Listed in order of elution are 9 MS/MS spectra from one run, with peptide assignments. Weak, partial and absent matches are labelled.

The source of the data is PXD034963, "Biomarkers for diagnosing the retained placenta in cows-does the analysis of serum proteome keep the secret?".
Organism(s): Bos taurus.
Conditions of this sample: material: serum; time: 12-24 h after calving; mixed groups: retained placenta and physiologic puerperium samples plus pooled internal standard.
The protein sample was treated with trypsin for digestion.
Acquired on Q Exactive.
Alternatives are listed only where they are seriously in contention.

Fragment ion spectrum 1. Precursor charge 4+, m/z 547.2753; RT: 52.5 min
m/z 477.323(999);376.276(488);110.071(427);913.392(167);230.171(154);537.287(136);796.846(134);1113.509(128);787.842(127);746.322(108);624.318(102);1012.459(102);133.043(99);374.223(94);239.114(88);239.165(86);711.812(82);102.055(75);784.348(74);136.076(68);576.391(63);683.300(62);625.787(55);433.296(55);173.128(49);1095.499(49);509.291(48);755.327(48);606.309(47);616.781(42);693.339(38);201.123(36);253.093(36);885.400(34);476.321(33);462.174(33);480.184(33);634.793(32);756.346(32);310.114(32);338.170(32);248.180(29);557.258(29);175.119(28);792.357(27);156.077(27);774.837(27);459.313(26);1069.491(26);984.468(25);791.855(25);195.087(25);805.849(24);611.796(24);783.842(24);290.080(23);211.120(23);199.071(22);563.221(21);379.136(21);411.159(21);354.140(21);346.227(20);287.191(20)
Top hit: (+229.16)-GSYSC(+57.02)EVTHDGSTVTK(+229.16) [moderate]
Fragment annotation:
- 376.276: y1
- 477.323: y2
- 239.165: y2++
- 576.391: y3
- 287.191: b1
- 374.223: b2
- 537.287: b3
- 624.318: b4
- 784.348: b5
- 913.392: b6
- 1012.459: b7
- 1113.509: b8
- 625.787: b9++
- 683.300: b10++
- 711.812: b11++
- 755.327: b12++
- 805.849: b13++
- 459.313: y2-H2O
- 606.309: b4-H2O
- 1095.499: b8-H2O
- 616.781: b9-H2O++
- 746.322: b12-H2O++
- 796.846: b13-H2O++
- 346.227: a2
- 509.291: a3
- 885.400: a6
- 984.468: a7
- 173.128: int VT-CO
- 201.123: int VT
- 211.120: int TH-CO
- 239.114: int TH
- 253.093: int HD
- 290.080: int C(+57.02)E
- 310.114: int HDG
- 354.140: int THD
- 411.159: int THDG
- 102.055: imm. E
- 110.071: imm. H
- 133.043: imm. C(cam)
- 136.076: imm. Y
- 230.171: tag ion

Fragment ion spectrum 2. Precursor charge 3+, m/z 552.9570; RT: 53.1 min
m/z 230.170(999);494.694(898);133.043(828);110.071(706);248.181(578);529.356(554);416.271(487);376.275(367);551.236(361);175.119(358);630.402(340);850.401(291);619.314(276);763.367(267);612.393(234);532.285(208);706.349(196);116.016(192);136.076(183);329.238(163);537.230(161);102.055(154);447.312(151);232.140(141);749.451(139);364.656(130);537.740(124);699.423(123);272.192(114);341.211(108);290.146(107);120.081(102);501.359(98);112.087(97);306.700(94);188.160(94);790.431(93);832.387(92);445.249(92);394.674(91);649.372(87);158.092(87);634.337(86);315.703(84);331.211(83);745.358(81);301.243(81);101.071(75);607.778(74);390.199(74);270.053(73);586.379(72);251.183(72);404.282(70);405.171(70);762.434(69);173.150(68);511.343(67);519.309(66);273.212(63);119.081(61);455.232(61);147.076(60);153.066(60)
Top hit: (+229.16)-ISITC(+57.02)SGSSSNVGR via the M+3 peak [very high]
Species: Bos taurus
Fragment annotation:
- 175.119: y1
- 232.140: y2
- 331.211: y3
- 445.249: y4
- 532.285: y5
- 619.314: y6
- 706.349: y7
- 763.367: y8
- 850.401: y9
- 158.092: y1-NH3
- 745.358: y8-H2O
- 832.387: y9-H2O
- 112.087: imm. R-NH3
- 133.043: imm. C(cam)
- 230.170: tag ion

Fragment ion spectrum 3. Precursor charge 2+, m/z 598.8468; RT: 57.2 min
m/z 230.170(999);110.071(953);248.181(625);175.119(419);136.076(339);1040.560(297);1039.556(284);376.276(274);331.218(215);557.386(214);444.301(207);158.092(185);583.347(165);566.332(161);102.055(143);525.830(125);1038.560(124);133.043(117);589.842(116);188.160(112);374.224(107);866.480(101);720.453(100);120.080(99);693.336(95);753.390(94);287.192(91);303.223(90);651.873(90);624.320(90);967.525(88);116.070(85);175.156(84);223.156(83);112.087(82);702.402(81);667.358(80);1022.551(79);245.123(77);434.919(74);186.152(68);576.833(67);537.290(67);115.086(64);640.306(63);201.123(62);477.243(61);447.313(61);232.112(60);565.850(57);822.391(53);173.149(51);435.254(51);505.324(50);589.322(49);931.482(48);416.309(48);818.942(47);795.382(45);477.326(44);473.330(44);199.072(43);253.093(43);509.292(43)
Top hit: (+229.16)-TIIYGSTGR [moderate]
Fragment annotation:
- 175.119: y1
- 477.243: y5
- 640.306: y6
- 753.390: y7
- 866.480: y8
- 331.218: b1
- 444.301: b2
- 557.386: b3
- 720.453: b4
- 158.092: y1-NH3
- 303.223: a1
- 416.309: a2
- 589.842: p-H2O++
- 112.087: imm. R-NH3
- 136.076: imm. Y
- 230.170: tag ion

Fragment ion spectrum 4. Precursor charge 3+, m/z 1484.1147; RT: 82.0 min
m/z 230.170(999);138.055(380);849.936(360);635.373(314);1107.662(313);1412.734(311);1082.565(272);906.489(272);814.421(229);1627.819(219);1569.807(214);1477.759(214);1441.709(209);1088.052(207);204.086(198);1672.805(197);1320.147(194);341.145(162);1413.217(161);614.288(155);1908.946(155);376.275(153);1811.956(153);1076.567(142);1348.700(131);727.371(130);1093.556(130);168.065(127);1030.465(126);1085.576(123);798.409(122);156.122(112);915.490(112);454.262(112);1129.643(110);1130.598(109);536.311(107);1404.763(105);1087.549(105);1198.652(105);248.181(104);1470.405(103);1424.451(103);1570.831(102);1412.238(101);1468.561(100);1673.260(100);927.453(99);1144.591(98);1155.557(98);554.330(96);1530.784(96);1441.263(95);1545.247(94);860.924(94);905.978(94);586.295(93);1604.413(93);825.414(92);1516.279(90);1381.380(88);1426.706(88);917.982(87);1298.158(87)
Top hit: (+229.16)-SHC(+57.02)IAEVEK(+229.16)DAIPENLPPLTADFAEDK(+229.16)DVC(+57.02)K(+229.16) + a sodium ion in place of a proton (+21.982 Da) (site open) [high]
Species: Bos taurus
Fragment annotation:
- 376.275: y1
- 536.311: y2
- 635.373: y3
- 1107.662: y5
- 554.330: y5++
- 1569.807: y9
- 1093.556: y15++
- 1320.147: y19++
- 1412.238: y21++
- 454.262: b2
- 614.288: b3
- 727.371: b4
- 798.409: b5
- 927.453: b6
- 1155.557: b8
- 1627.819: b10
- 814.421: b10++
- 849.936: b11++
- 1811.956: b12
- 906.489: b12++
- 1076.567: b15++
- 1441.263: b22++
- 1404.763: y8-H2O
- 586.295: a3
- 341.145: int PEN
- 230.170: tag ion
- 1412.734: y21++ iso1

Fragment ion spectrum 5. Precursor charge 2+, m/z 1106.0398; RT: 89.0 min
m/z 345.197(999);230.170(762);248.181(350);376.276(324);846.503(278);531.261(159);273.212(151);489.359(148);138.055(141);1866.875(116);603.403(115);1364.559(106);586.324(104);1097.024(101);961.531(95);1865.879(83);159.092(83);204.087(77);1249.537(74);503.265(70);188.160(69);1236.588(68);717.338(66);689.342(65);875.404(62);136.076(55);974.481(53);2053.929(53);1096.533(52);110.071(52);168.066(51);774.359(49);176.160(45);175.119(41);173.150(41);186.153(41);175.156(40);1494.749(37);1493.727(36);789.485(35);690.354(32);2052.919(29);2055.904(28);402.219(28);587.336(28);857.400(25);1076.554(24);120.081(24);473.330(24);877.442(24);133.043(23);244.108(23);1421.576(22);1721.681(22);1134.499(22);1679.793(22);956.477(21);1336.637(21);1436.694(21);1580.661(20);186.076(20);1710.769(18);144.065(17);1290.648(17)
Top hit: (+229.16)-N(+0.98)GEWGTVC(+57.02)DDGWNLK(+229.16) via the M+1 peak [high]
Species: Bos taurus
Fragment annotation:
- 376.276: y1
- 489.359: y2
- 603.403: y3
- 789.485: y4
- 846.503: y5
- 961.531: y6
- 1076.554: y7
- 1236.588: y8
- 1436.694: y10
- 1493.727: y11
- 1679.793: y12
- 1865.879: y14
- 345.197: b1
- 402.219: b2
- 531.261: b3
- 717.338: b4
- 774.359: b5
- 875.404: b6
- 974.481: b7
- 1134.499: b8
- 1249.537: b9
- 1364.559: b10
- 1421.576: b11
- 1721.681: b13
- 857.400: b6-H2O
- 956.477: b7-H2O
- 503.265: a3
- 689.342: a4
- 1096.533: p-H2O++
- 1097.024: p-NH3++
- 244.108: int WG
- 133.043: imm. C(cam)
- 159.092: imm. W
- 230.170: tag ion
- 1866.875: y14 iso1

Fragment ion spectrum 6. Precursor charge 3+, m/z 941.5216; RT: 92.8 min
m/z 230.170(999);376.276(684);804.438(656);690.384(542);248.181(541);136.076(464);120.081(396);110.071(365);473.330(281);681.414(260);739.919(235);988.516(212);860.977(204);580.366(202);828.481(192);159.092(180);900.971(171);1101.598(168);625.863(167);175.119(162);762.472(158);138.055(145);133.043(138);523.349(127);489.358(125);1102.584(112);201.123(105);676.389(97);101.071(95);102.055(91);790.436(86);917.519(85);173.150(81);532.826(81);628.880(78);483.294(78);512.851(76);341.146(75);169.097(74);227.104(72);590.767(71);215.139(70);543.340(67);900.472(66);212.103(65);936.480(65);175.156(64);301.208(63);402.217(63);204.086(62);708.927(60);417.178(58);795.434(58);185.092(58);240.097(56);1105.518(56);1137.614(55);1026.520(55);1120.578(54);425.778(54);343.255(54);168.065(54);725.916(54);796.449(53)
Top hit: (+229.16)-K(+229.16)QYSVGEEVEILC(+57.02)FTGFK(+229.16) via the M+1 peak [very high]
Species: Bos taurus
Fragment annotation:
- 376.276: y1
- 523.349: y2
- 580.366: y3
- 681.414: y4
- 828.481: y5
- 988.516: y6
- 1101.598: y7
- 483.294: b4++
- 532.826: b5++
- 625.863: b7++
- 690.384: b8++
- 739.919: b9++
- 804.438: b10++
- 860.977: b11++
- 917.519: b12++
- 795.434: b10-H2O++
- 101.071: imm. Q
- 102.055: imm. E
- 120.081: imm. F
- 133.043: imm. C(cam)
- 136.076: imm. Y
- 230.170: tag ion

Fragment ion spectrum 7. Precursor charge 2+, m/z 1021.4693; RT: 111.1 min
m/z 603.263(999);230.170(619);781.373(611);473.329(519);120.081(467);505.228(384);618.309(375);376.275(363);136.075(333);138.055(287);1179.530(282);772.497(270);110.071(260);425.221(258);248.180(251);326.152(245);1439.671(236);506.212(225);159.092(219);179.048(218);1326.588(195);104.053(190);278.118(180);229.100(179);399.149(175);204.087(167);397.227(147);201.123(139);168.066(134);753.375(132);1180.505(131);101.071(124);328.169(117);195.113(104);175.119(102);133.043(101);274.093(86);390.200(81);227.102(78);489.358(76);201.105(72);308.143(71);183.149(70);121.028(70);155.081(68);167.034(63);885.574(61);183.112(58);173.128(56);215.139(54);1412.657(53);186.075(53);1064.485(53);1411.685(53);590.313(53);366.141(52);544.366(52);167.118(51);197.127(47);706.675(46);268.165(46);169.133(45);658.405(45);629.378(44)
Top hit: (+229.16)-C(+57.02)DLYPGEDFLPPMVC(+57.02) [very high]
Precursor mass error: +2.1 ppm
Species: Bos taurus
Fragment annotation:
- 179.048: y1
- 278.118: y2
- 506.212: y4
- 603.263: y5
- 390.200: b1
- 505.228: b2
- 618.309: b3
- 781.373: b4
- 1064.485: b7
- 1179.530: b8
- 1326.588: b9
- 1439.671: b10
- 590.313: a3
- 753.375: a4
- 1411.685: a10
- 155.081: int PG
- 167.118: int PP-CO
- 195.113: int PP
- 201.105: int PM-CO
- 229.100: int PM
- 326.152: int PPM
- 328.169: int PMV
- 399.149: int PGED
- 425.221: int PPMV
- 104.053: imm. M
- 120.081: imm. F
- 133.043: imm. C(cam)
- 136.075: imm. Y
- 230.170: tag ion

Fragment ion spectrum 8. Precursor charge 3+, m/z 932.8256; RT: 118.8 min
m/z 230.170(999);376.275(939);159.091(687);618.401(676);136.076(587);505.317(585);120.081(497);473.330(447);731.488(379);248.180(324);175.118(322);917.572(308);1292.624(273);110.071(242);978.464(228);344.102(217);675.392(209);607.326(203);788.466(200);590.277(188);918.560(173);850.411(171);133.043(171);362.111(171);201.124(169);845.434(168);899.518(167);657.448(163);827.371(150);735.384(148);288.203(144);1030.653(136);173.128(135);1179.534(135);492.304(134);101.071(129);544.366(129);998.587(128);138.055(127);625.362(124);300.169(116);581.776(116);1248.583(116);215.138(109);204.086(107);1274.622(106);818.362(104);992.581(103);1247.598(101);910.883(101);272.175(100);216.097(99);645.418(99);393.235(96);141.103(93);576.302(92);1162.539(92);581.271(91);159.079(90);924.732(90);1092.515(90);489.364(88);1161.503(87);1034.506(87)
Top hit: (+229.16)-YVDQN(+0.98)QNSIC(+57.02)NSLLWLIEK(+229.16) [low]; alternatively (+229.16)-YVDQN(+0.98)QNSIC(+57.02)NSLLWLLEK(+229.16) [low]
Fragment annotation, assuming the first:
- 376.275: y1
- 505.317: y2
- 618.401: y3
- 731.488: y4
- 917.572: y5
- 1030.653: y6
- 393.235: b1
- 492.304: b2
- 607.326: b3
- 735.384: b4
- 850.411: b5
- 978.464: b6
- 1092.515: b7
- 1179.534: b8
- 1292.624: b9
- 1162.539: b8-NH3
- 1274.622: b9-H2O
- 173.128: int SI-CO
- 201.124: int SI
- 272.175: int LW-CO
- 300.169: int LW
- 344.102: int C(+57.02)NS-H2O
- 362.111: int C(+57.02)NS
- 101.071: imm. Q
- 133.043: imm. C(cam)
- 136.076: imm. Y
- 159.091: imm. W
- 230.170: tag ion

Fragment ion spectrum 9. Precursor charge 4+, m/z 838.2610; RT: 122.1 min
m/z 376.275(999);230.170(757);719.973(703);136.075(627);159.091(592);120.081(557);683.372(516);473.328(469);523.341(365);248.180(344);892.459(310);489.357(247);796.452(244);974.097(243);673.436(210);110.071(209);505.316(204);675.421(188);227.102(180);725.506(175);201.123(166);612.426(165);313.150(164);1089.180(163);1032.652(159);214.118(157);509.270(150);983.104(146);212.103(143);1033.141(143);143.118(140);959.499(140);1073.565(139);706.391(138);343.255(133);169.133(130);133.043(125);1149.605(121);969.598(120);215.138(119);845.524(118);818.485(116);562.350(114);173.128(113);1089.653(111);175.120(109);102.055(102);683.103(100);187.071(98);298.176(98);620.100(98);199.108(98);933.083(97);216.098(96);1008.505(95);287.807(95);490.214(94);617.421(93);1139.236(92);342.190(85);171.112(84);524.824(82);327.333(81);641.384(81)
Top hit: (+229.16)-IVGLIQDLK(+229.16)PNTITVLVNYLC(+57.02)FK(+229.16) via the M+1 peak [high]
Species: Bos taurus
Fragment annotation:
- 376.275: y1
- 523.341: y2
- 683.372: y3
- 342.190: y3++
- 796.452: y4
- 1073.565: y6
- 343.255: b1
- 612.426: b4
- 725.506: b5
- 719.973: b9++
- 983.104: b14++
- 1032.652: b15++
- 1089.180: b16++
- 974.097: b14-H2O++
- 143.118: int GL-CO
- 171.112: int GL
- 173.128: int TV-CO
- 201.123: int TV
- 212.103: int PN
- 214.118: int VN
- 215.138: int TI
- 216.098: int NT
- 313.150: int PNT
- 120.081: imm. F
- 133.043: imm. C(cam)
- 136.075: imm. Y
- 230.170: tag ion